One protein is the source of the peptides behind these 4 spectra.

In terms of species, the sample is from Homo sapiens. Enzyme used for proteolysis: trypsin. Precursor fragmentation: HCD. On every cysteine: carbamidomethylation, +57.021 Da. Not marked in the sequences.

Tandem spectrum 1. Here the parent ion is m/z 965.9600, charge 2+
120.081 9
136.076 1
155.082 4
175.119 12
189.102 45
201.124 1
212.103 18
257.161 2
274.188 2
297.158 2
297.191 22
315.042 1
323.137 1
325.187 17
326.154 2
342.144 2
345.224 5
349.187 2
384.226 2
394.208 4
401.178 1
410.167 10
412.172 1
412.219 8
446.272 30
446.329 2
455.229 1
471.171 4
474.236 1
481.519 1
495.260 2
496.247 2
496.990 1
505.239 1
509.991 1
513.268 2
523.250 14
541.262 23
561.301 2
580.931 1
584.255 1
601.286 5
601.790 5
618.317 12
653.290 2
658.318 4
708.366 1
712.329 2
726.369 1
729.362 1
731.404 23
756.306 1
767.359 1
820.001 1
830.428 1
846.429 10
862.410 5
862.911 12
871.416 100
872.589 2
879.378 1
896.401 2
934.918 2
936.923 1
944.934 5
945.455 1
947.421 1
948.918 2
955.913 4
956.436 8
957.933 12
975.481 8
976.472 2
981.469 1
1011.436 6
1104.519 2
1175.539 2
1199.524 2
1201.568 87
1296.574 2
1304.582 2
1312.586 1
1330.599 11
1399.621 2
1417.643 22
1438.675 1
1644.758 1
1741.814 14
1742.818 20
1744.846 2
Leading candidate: (+42.01)-FPGGLSEPEEDIGDTAVR [near certain, 99%]
Explained peaks: {"y17^2": 871.416, "y11": 1201.568, "y4": 446.272, "internal PGGLSE": 541.262, "y7": 731.404, "y13": 1417.643, "y17 13C": 1742.818, "internal PGG": 212.103, "internal PGGL": 325.187, "y17": 1741.814, "y6": 618.317, "y1": 175.119, "y17-NH3^2": 862.911, "y12": 1330.599, "y8": 846.429, "immonium F": 120.081, "y9": 975.481, "b9": 956.436, "internal PGGLS": 412.219, "y17-H2O^2": 862.410, "y3": 345.224, "internal PG": 155.082, "internal PEED": 471.171, "b3-H2O": 326.154, "y10": 1104.519, "b5-H2O": 496.247, "y5": 561.301, "y2": 274.188, "y2-NH3": 257.161, "y13-H2O": 1399.621, "b7-H2O": 712.329, "y12-H2O": 1312.586, "y16": 1644.758, "internal LS": 201.124, "internal PEEDI": 584.255, "b4": 401.178}

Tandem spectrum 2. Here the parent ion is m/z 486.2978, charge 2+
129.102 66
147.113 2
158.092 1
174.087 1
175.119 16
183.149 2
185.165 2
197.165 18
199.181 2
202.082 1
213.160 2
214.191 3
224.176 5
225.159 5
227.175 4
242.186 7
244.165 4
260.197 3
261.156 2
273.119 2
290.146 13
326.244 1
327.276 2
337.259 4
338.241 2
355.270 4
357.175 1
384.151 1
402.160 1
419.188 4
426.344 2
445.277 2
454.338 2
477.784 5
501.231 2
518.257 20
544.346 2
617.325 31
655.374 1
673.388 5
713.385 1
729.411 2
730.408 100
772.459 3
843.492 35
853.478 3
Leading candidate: KILVVQ(+0.98)DR [near certain, 99%]
Explained peaks: {"y6": 730.408, "y7": 843.492, "y5": 617.325, "y4": 518.257, "y1": 175.119, "y2": 290.146, "b2": 242.186, "prec-NH3^2": 477.784, "b2-H2O": 224.176, "b2-NH3": 225.159, "y3": 419.188, "b3": 355.270, "internal IL": 227.175, "b3-H2O": 337.259, "a2": 214.191, "internal IL-CO": 199.181, "b4": 454.338, "a3": 327.276, "internal LV": 213.160, "a4": 426.344, "b3-NH3": 338.241, "y4-NH3": 501.231, "y2-NH3": 273.119, "internal LV-CO": 185.165, "y6-NH3": 713.385, "y3-NH3": 402.160, "y1-NH3": 158.092, "internal ILV": 326.244}

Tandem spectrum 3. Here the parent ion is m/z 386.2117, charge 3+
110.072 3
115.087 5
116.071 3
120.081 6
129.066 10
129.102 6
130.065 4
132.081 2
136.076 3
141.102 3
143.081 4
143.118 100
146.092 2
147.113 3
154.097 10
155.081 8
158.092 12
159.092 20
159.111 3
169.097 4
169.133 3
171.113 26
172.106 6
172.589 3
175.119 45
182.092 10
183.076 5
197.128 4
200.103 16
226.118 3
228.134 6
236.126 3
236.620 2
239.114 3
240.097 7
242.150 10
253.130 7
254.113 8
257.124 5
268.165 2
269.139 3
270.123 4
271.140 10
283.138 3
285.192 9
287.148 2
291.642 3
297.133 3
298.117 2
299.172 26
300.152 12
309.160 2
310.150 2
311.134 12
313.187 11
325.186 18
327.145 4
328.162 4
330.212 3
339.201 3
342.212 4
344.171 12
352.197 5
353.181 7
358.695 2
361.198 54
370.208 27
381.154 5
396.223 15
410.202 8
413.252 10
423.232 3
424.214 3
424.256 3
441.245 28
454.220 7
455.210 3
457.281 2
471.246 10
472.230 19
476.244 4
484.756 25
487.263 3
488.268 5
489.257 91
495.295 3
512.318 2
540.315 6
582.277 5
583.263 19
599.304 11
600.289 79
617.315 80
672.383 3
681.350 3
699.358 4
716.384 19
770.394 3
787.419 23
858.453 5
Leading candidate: GLQAAVQQWR [near certain, 99%]
Explained peaks: {"a2": 143.118, "y3": 489.257, "y4": 617.315, "y4-NH3": 600.289, "y2": 361.198, "y1": 175.119, "b5": 441.245, "b4": 370.208, "b3": 299.172, "b2": 171.113, "y6": 787.419, "immonium W": 159.092, "y3-NH3": 472.230, "y5": 716.384, "internal QA": 200.103, "y2-NH3": 344.171, "y1-NH3": 158.092, "internal LQA": 313.187, "y4-H2O": 599.304, "a5": 413.252, "y3-H2O": 471.246, "internal LQ": 242.150, "internal QAA": 271.140, "b4-NH3": 353.181, "internal QA-CO": 172.106, "internal VQ": 228.134, "b6": 540.315, "b4-H2O": 352.197, "y7": 858.453, "internal QQ": 257.124, "internal AA-CO": 115.087, "internal AA": 143.081, "y5-NH3": 699.358, "a4": 342.212, "b5-H2O": 423.232, "y6-NH3": 770.394, "y2-NH3^2": 172.589, "y5^2": 358.695, "y3-NH3^2": 236.620, "y4^2": 309.160, "a6": 512.318}

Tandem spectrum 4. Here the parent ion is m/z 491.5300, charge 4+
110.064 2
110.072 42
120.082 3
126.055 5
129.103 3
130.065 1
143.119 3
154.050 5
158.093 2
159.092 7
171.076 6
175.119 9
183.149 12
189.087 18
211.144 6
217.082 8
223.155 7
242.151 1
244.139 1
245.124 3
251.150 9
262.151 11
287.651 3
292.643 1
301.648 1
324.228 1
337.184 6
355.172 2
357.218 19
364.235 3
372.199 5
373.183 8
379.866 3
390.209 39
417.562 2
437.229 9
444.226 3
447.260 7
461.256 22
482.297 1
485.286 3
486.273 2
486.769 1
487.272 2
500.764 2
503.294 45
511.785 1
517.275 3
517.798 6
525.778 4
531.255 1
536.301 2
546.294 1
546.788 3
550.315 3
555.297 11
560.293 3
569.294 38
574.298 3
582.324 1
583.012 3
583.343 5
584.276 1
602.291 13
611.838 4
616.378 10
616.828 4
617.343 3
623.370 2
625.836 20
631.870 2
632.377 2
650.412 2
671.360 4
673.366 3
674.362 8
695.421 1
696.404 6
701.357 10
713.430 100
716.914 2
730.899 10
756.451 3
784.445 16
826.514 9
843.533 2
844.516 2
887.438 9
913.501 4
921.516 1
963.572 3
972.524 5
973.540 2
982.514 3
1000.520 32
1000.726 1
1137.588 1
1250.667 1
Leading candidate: SEGRTAVWLHIPILQSR [very likely, 90%]
Explained peaks: {"y6": 713.430, "y4": 503.294, "immonium H": 110.072, "y3": 390.209, "b10^2": 569.294, "b9": 1000.520, "b11^2": 625.836, "y6^2": 357.218, "a2": 189.087, "b6": 602.291, "internal IP-CO": 183.149, "y2": 262.151, "y5": 616.378, "b13^2": 730.899, "b7": 701.357, "internal LH": 251.150, "y7": 826.514, "b8": 887.438, "internal WLH": 437.229, "y1": 175.119, "b12^2": 674.362, "y3-NH3": 373.183, "b2": 217.082, "internal LH-CO": 223.155, "immonium W": 159.092, "y6-NH3": 696.404, "internal IP": 211.144, "y15^3 13C": 583.343, "y3-H2O": 372.199, "a9": 972.524, "b11-H2O^2": 616.828, "y8": 963.572, "y4-H2O": 485.286, "internal LHI": 364.235, "a7": 673.366, "y15^3": 583.012, "b10-H2O^2": 560.293, "b8^2": 444.226, "b10^3": 379.866, "a6": 574.298, "b9-H2O": 982.514, "internal WLHI": 550.315, "y2-NH3": 245.124, "b9^2": 500.764, "b11^3": 417.562, "y10^2 13C": 632.377, "prec-NH3^4": 487.272, "y10^2": 631.870, "y4-NH3": 486.273, "y1-NH3": 158.093, "internal VWLH": 536.301, "b11": 1250.667, "internal LQ": 242.151, "y6-H2O": 695.421, "internal IPI": 324.228, "b6-H2O^2": 292.643, "b10": 1137.588, "b5": 531.255, "b6^2": 301.648, "y2-H2O": 244.139, "b6-H2O": 584.276}

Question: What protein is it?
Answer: Nucleoside diphosphate-linked moiety X motif 6 (NUDT6, P53370).

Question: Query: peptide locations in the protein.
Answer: GLQAAVQQWR (77-86), SEGRTAVWLHIPILQSR (87-103), KILVVQDR (157-164), FPGGLSEPEEDIGDTAVR (173-190).

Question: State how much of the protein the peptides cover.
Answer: The coverage comes to 53 of 316 residues, or 17%.